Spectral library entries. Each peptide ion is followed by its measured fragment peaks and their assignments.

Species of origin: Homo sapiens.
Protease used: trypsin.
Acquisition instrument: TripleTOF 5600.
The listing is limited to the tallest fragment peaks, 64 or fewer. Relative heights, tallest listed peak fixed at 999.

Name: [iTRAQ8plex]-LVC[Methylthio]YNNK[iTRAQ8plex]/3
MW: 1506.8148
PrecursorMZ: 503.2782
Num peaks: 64
110.072 310
122.010 167
129.103 124
130.087 124
136.076 727 imm(Y)
139.087 135
141.095 381
143.106 315
144.098 79
145.104 315
147.111 328
153.108 262
157.094 124
158.093 124
159.107 169
161.112 88
163.112 88
175.121 172
184.073 67
185.089 79
186.086 72
187.100 67
188.109 79
197.122 79
201.181 805
203.184 534
205.193 124
219.196 282
221.195 196
223.205 110
257.142 101
266.150 67
278.121 79
285.071 130
304.224 180
305.212 542 tag ion
345.225 67
369.255 90
376.247 242
388.280 112
390.294 101
402.240 101
404.282 79
418.295 999 b1
420.244 116
433.286 113
451.321 773 y1
452.275 198
453.293 163
468.273 90
477.248 67
485.310 79
517.363 499 b2
518.355 81
565.355 91 y2
566.349 107
586.380 158
660.387 106
662.384 101 y3-NH3
666.365 225 b3
679.408 75 y3
717.399 88
829.429 69 b4
1207.653 79
Probability correct: 98%